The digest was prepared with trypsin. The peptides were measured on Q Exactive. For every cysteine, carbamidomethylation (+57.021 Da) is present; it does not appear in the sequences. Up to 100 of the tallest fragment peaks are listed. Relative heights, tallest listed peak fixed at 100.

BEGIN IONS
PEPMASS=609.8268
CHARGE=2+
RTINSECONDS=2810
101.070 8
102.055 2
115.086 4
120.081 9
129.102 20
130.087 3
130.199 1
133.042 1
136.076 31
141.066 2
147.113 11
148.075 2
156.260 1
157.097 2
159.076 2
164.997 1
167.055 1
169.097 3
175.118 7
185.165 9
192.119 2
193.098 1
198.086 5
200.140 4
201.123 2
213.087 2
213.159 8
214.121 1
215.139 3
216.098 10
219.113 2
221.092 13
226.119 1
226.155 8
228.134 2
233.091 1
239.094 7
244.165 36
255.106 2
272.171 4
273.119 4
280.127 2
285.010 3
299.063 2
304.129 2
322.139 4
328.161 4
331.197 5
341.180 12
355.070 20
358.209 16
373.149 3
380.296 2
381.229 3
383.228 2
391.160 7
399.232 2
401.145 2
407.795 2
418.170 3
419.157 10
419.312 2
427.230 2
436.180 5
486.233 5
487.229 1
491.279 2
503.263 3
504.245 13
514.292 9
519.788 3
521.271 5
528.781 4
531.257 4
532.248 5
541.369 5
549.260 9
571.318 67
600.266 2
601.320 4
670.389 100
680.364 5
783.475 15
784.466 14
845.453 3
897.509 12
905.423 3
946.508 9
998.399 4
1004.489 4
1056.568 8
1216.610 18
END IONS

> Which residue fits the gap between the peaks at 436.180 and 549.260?
Taking the difference yields 113.080, in agreement with leucine or isoleucine (L/I), residue mass 113.084.

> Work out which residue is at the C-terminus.
K = lysine.

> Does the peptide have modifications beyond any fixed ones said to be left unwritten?
None to report.

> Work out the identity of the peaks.
mz,ion
147.11,y1
244.17,y2
358.21,y3
514.29,y5
571.32,y6
670.39,y7
783.48,y8
897.51,y9
221.09,b2
322.14,b3
436.18,b4
549.26,b5
129.10,y1-H2O
130.09,y1-NH3
226.16,y2-H2O
341.18,y3-NH3
491.28,y10-NH3++
519.79,y11-NH3++
304.13,b3-H2O
418.17,b4-H2O
419.16,b4-NH3
531.26,b5-H2O
532.25,b5-NH3
193.10,a2
521.27,a5
601.32,precursor-NH3++
141.07,internal GT-H2O
157.10,internal VG
159.08,internal GT
185.17,internal IV-CO
198.09,internal TN-H2O
200.14,internal NI-CO
213.16,internal IV
216.10,internal TN
228.13,internal NI
255.11,internal GTN-H2O
273.12,internal GTN
328.16,internal GGVN
136.08,Imm-Y

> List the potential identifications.
* YGTNIVGGVNPK 99%

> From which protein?
Succinate--CoA ligase [ADP/GDP-forming] subunit alpha, mitochondrial (Scsalpha2, Q9VDW7), residues 61 to 72; the same sequence is also encoded elsewhere (other genes: 1).

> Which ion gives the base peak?
The peak at m/z 670.389 is y7: the last 7 residues (VGGVNPK), charge 1+.